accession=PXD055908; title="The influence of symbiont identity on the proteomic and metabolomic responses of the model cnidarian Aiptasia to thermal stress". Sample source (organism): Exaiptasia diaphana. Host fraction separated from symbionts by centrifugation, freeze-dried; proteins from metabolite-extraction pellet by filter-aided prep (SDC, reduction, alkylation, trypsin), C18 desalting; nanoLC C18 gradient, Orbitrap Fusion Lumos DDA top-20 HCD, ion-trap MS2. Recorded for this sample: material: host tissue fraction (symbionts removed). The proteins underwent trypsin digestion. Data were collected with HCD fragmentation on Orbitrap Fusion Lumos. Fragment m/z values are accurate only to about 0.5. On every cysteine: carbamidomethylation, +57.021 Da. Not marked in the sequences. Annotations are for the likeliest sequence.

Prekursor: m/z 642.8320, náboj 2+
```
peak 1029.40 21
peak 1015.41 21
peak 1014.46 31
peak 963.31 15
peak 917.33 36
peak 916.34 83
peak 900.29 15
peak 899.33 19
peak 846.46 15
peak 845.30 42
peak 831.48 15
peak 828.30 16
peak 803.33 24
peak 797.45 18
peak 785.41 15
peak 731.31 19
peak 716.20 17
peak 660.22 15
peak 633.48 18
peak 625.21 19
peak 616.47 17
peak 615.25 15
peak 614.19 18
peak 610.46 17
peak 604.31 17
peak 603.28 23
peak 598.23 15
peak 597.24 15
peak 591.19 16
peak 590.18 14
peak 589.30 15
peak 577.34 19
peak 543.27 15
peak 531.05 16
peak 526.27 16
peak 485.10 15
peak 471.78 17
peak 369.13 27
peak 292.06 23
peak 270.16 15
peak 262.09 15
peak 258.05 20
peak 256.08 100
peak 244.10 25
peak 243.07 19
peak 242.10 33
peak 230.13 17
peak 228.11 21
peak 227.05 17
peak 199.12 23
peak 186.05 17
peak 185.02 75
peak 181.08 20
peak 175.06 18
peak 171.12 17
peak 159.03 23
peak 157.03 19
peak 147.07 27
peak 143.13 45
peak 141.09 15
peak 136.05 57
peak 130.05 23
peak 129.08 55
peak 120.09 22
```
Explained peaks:
256.08  b3
916.34  y8
185.02  b2
129.08  y1-H2O
845.30  y7
917.33  y8 isotope
242.10  y2-H2O
147.07  y1
369.13  b4
603.28  y5
228.11  a3
1029.40  y9
899.33  y8-NH3
157.03  a2
731.31  y6
828.30  y7-NH3
526.27  a6
846.46  y7 isotope
Ranking:
1) [Acetyl]-AAAIANQNNDLK (confidence 99%)
Modifications: acetylation on the N-terminus | Theoretical neutral mass: 1283.6470 Da | Intensity explained: 42% | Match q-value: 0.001